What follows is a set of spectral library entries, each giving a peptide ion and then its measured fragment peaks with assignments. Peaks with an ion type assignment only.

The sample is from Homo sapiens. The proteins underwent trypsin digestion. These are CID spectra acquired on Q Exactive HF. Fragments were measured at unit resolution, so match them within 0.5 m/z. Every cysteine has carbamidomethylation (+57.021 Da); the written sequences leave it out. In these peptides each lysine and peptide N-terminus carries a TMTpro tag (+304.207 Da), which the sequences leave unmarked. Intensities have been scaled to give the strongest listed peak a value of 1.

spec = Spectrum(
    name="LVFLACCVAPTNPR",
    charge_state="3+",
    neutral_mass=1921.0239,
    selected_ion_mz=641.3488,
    peaks={272.1: (0.02, "y2"), 584.4: (0.18, "y5"), 585.3: (0.04, "y5 iso1"), 655.3: (0.08, "y6"), 656.3: (0.03, "y6 iso1"), 670.0: (0.11, "b9++"), 753.0: (1.00, "y13++"), 754.4: (0.04, "y7"), 848.5: (0.03, "b5")}
)
Match confidence: firm

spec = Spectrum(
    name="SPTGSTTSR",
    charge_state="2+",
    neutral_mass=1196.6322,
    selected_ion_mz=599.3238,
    peaks={364.3: (0.12, "a1"), 392.3: (0.67, "b1"), 489.3: (0.06, "b2"), 572.3: (0.11, "b3-H2O"), 647.2: (0.10, "b4"), 734.4: (0.12, "b5"), 806.4: (1.00, "y8"), 807.3: (0.16, "y8 iso1"), 817.5: (0.08, "b6-H2O"), 835.4: (0.10, "b6"), 936.5: (0.17, "b7"), 1023.5: (0.14, "b8"), 1024.4: (0.09, "b8 iso1")}
)
Match confidence: firm

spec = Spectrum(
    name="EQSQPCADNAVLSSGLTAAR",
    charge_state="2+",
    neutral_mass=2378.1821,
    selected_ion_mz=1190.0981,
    peaks={434.3: (0.27, "b1"), 435.3: (0.07, "b1 iso1"), 562.3: (0.14, "b2"), 588.3: (0.08, "y6"), 631.4: (0.11, "b3-H2O"), 649.4: (0.24, "b3"), 675.4: (0.07, "y7"), 749.4: (0.18, "a4"), 759.4: (0.20, "b4-H2O"), 762.4: (0.34, "y8"), 763.4: (0.20, "y8 iso1"), 777.4: (1.00, "b4"), 778.4: (0.42, "b4 iso1"), 875.5: (0.40, "y9"), 974.6: (0.17, "y10"), 1034.5: (0.11, "b6"), 1045.6: (0.11, "y11"), 1105.5: (0.10, "b7"), 1106.6: (0.07, "b7 iso1"), 1141.7: (0.07, "y12-H2O"), 1159.6: (0.75, "y12"), 1220.5: (0.44, "b8"), 1274.6: (0.10, "y13"), 1405.6: (0.15, "b10"), 1406.6: (0.16, "b10 iso1"), 1504.6: (0.18, "b11"), 1505.7: (0.24, "y15"), 1506.7: (0.12, "y15 iso1"), 1585.8: (0.13, "y16-NH3"), 1586.8: (0.08, "y16-NH3 iso1"), 1602.8: (0.61, "y16"), 1617.7: (0.10, "b12"), 1713.8: (0.07, "y17-NH3")}
)
Match confidence: firm

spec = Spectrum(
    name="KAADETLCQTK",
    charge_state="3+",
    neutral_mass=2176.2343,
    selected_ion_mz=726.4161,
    peaks={451.3: (1.00, "y1"), 497.6: (0.74, "b4++"), 534.4: (0.17, "y2-H2O"), 552.4: (0.36, "y2"), 553.4: (0.17, "y2 iso1"), 562.6: (0.27, "b5++"), 613.1: (0.37, "b6++"), 660.5: (0.20, "b7-H2O++"), 669.7: (0.57, "b7++"), 680.4: (0.21, "y3"), 749.6: (0.17, "b8++"), 813.5: (0.24, "b9++"), 840.5: (0.34, "y4"), 841.5: (0.16, "y4 iso1"), 864.3: (0.22, "b10++")}
)
Match confidence: firm

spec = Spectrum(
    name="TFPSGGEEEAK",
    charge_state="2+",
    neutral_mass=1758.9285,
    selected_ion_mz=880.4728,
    peaks={378.3: (0.06, "a1"), 406.3: (0.31, "b1"), 451.3: (0.25, "y1"), 522.3: (0.25, "y2"), 525.3: (0.12, "a2"), 535.3: (0.16, "b2-H2O"), 553.3: (0.47, "b2"), 554.3: (0.05, "b2 iso1"), 651.4: (0.14, "y3"), 677.9: (0.12, "y10++"), 709.4: (0.07, "a4"), 737.5: (0.14, "b4"), 780.5: (0.18, "y4"), 794.4: (0.07, "b5"), 851.4: (0.06, "b6"), 871.5: (0.40, "p-H2O++"), 966.5: (0.08, "y6"), 980.5: (0.19, "b7"), 981.6: (0.06, "b7 iso1"), 1023.5: (0.25, "y7"), 1109.5: (0.17, "b8"), 1110.5: (0.20, "y8"), 1207.6: (1.00, "y9"), 1208.6: (0.29, "y9 iso1"), 1238.6: (0.29, "b9"), 1239.5: (0.10, "b9 iso1"), 1309.6: (0.20, "b10"), 1310.6: (0.06, "b10 iso1"), 1354.7: (0.31, "y10"), 1355.6: (0.12, "y10 iso1")}
)
Match confidence: firm

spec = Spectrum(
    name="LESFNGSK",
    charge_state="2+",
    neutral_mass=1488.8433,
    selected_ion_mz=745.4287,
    peaks={390.4: (0.24, "a1"), 418.2: (0.42, "b1"), 451.3: (0.24, "y1"), 547.3: (0.48, "b2"), 595.3: (0.34, "y3"), 709.6: (0.52, "y4"), 736.6: (1.00, "p-H2O++"), 856.5: (0.29, "y5"), 895.4: (0.17, "b5"), 896.4: (0.12, "b5 iso1"), 943.5: (0.61, "y6"), 1039.6: (0.34, "b7"), 1072.5: (0.53, "y7")}
)
Match confidence: firm